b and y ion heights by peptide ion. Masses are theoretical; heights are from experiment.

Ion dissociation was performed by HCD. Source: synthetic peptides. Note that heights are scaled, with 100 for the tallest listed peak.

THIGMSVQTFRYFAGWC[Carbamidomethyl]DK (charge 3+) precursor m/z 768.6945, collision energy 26
147.113 / 5 y1,
239.114 / 94 b2,
262.140 / 6 y2,
352.198 / 39 b3,
409.219 / 5 b4,
422.170 / 8 y3,
540.260 / 3 b5,
665.271 / 5 y5,
736.308 / 3 y6,
789.862 / 2 y12 2+,
839.396 / 3 y13 2+,
882.912 / 12 y14 2+,
948.432 / 7 y15 2+,
976.943 / 88 y16 2+,
1033.485 / 100 y17 2+,
1046.440 / 1 y8,
1079.485 / 3 b18 2+

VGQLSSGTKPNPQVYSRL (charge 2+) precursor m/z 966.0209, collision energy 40
157.097 / 13 b2,
285.156 / 57 b3,
288.203 / 3 y2,
375.235 / 6 y3,
398.240 / 4 b4,
538.298 / 16 y4,
601.338 / 2 y10 2+,
637.367 / 7 y5,
765.425 / 4 y6,
767.405 / 4 y14 2+,
862.478 / 31 y7,
916.487 / 2 y17 2+,
976.521 / 9 y8,
1073.574 / 100 y9,
1201.669 / 12 y10,
1302.716 / 6 y11,
1359.738 / 14 y12,
1446.770 / 17 y13,
1533.802 / 25 y14,
1646.886 / 4 y15

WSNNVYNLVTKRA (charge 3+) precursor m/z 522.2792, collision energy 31
238.153 / 3 y4 2+,
246.156 / 8 y2,
274.119 / 13 b2,
287.687 / 9 y5 2+,
344.229 / 9 y6 2+,
374.251 / 9 y3,
388.162 / 2 b3,
401.251 / 16 y7 2+,
475.299 / 75 y4,
482.782 / 46 y8 2+,
532.317 / 23 y9 2+,
574.367 / 58 y5,
589.338 / 26 y10 2+,
601.273 / 9 b5,
646.359 / 51 y11 2+,
687.451 / 21 y6,
689.875 / 100 y12 2+,
764.336 / 2 b6,
801.494 / 29 y7,
878.379 / 3 b7,
964.557 / 30 y8,
1063.626 / 4 y9

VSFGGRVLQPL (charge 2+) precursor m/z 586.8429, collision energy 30
132.102 / 6 y1,
187.108 / 10 b2,
229.155 / 100 y2,
357.213 / 2 y3,
472.769 / 2 b9 2+,
521.296 / 4 b10 2+,
604.320 / 2 b6,
703.389 / 2 b7,
782.488 / 2 y7,
816.473 / 11 b8,
839.510 / 10 y8,
944.531 / 59 b9,
986.578 / 12 y9,
1073.610 / 7 y10

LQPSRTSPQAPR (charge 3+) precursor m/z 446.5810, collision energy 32
175.119 / 1 y1,
242.150 / 6 b2,
272.172 / 1 y2,
343.209 / 1 y3,
500.270 / 2 y9 2+,
533.786 / 1 b10 2+,
548.797 / 100 y10 2+,
568.320 / 2 y5,
612.826 / 2 y11 2+,
655.352 / 1 y6,
756.400 / 2 y7

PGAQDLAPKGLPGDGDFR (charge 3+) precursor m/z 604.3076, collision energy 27
155.081 / 12 b2,
175.119 / 2 y1,
226.119 / 12 b3,
322.187 / 89 y2,
354.177 / 16 b4,
382.172 / 54 y7 2+,
438.714 / 3 y8 2+,
439.740 / 2 b9 2+,
468.251 / 17 b10 2+,
469.204 / 30 b5,
494.236 / 11 y4,
524.793 / 19 b11 2+,
531.272 / 3 y10 2+,
573.319 / 2 b12 2+,
579.799 / 33 y11 2+,
582.288 / 10 b6,
609.263 / 3 y5,
615.317 / 11 y12 2+,
653.325 / 38 b7,
659.344 / 6 b14 2+,
666.284 / 11 y6,
671.859 / 24 y13 2+,
729.373 / 15 y14 2+,
745.368 / 44 b16 2+,
750.378 / 2 b8,
763.337 / 100 y7,
793.402 / 9 y15 2+,
828.921 / 11 y16 2+,
857.431 / 32 y17 2+,
876.421 / 4 y8,
878.473 / 2 b9,
933.442 / 18 y9,
935.495 / 3 b10,
1048.579 / 15 b11,
1061.537 / 2 y10,
1158.590 / 5 y11

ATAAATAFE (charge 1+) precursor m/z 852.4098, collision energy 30
173.092 / 20 b2,
244.129 / 62 b3,
295.129 / 67 y2,
315.166 / 100 b4,
366.166 / 9 y3,
386.203 / 62 b5,
467.214 / 17 y4,
487.251 / 46 b6,
558.288 / 26 b7

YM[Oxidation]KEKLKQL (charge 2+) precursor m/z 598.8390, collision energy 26
260.160 / 32 y2,
311.106 / 34 b2,
388.255 / 20 y3,
443.790 / 17 y7 2+,
469.262 / 10 b7 2+,
517.307 / 14 y8 2+,
533.292 / 100 b8 2+,
629.434 / 15 y5,
758.477 / 18 y6,
809.423 / 19 b6,
886.572 / 60 y7,
937.518 / 37 b7

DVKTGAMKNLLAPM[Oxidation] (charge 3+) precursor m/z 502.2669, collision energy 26
166.053 / 11 y1,
215.103 / 4 b2,
263.106 / 100 y2,
334.143 / 11 y3,
343.198 / 2 b3,
444.245 / 2 b4,
529.787 / 5 b10 2+,
586.329 / 5 b11 2+,
621.847 / 22 b12 2+,
670.374 / 1 b13 2+,
703.344 / 4 b7,
831.439 / 2 b8

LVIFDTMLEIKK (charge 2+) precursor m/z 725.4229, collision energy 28
147.113 / 9 y1,
213.160 / 100 b2,
275.208 / 10 y2,
326.244 / 26 b3,
388.292 / 9 y3,
473.312 / 3 b4,
489.270 / 3 y8 2+,
517.334 / 9 y4,
562.805 / 18 y9 2+,
588.339 / 3 b5,
619.347 / 97 y10 2+,
630.419 / 9 y5,
668.881 / 16 y11 2+,
689.387 / 2 b6,
761.459 / 9 y6,
820.427 / 2 b7,
862.507 / 22 y7,
933.511 / 1 b8,
977.534 / 55 y8,
1062.554 / 5 b9,
1124.602 / 95 y9,
1175.638 / 1 b10,
1237.686 / 74 y10,
1336.755 / 2 y11

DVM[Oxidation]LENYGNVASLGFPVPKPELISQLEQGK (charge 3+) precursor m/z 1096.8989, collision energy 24
362.138 / 100 b3,
475.222 / 29 b4,
604.265 / 29 b5,
733.914 / 29 y13 2+,
831.975 / 29 y15 2+,
881.371 / 29 b7,
934.020 / 29 y17 2+,
1034.078 / 29 y19 2+,
1069.596 / 57 y20 2+,
1119.131 / 29 y21 2+,
1176.152 / 14 y22 2+,
1204.663 / 86 y23 2+,
1286.194 / 29 y24 2+,
1343.216 / 71 y25 2+,
1407.737 / 29 y26 2+,
1464.279 / 14 y27 2+